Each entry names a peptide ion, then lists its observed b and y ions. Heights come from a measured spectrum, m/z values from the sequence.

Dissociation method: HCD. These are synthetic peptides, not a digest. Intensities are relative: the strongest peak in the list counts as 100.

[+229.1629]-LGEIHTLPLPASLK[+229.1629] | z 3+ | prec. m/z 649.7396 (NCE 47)
[954.619,3] <y7>
[880.509,2] <b6>
[857.566,2] <y6>
[779.461,7] <b5>
[744.482,28] <y5>
[647.429,14] <y4>
[642.402,64] <b4>
[576.392,24] <y3>
[529.318,100] <b3>
[497.300,1] <b7++>
[489.360,12] <y2>
[440.758,18] <b6++>
[400.276,9] <b2>
[390.234,33] <b5++>
[376.276,31] <y1>
[372.744,3] <y5++>
[343.254,7] <b1>

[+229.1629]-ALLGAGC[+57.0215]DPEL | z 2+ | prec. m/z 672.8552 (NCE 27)
[1213.608,5] <b10>
[987.513,100] <b8>
[872.486,18] <b7>
[818.335,2] <y8>
[712.456,10] <b6>
[690.276,2] <y6>
[655.434,21] <b5>
[584.397,10] <b4>
[527.375,14] <b3>
[473.224,10] <y4>
[414.291,7] <b2>
[358.197,70] <y3>
[301.207,3] <b1>
[261.145,2] <y2>
[132.102,1] <y1>

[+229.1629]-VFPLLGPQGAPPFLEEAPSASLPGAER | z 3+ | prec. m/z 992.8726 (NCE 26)
[1767.891,6] <y17>
[1670.838,1] <y16>
[1313.633,3] <y13>
[1209.719,57] <b10>
[1184.591,4] <y12>
[1138.682,3] <b9>
[1089.545,1] <y22++>
[1081.661,3] <b8>
[1061.034,2] <y21++>
[1055.548,6] <y11>
[984.511,34] <y10>
[948.479,1] <y19++>
[887.458,2] <y9>
[884.449,100] <y17++>
[856.549,12] <b6>
[799.528,15] <b5>
[729.389,5] <y7>
[686.444,6] <b4>
[642.357,3] <y6>
[529.273,21] <y5>
[528.278,1] <y11++>
[492.759,7] <y10++>
[476.307,3] <b2>
[329.239,1] <b1>
[304.162,2] <y2>
[175.119,1] <y1>

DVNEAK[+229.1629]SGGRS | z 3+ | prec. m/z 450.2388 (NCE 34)
[622.333,4] <b10++>
[567.807,100] <y9++>
[515.772,10] <b8++>
[510.785,25] <y8++>
[463.226,28] <y5>
[458.188,2] <b4>
[446.264,50] <y7++>
[410.746,25] <y6++>
[376.194,11] <y4>
[329.146,4] <b3>
[319.172,2] <y3>
[215.103,12] <b2>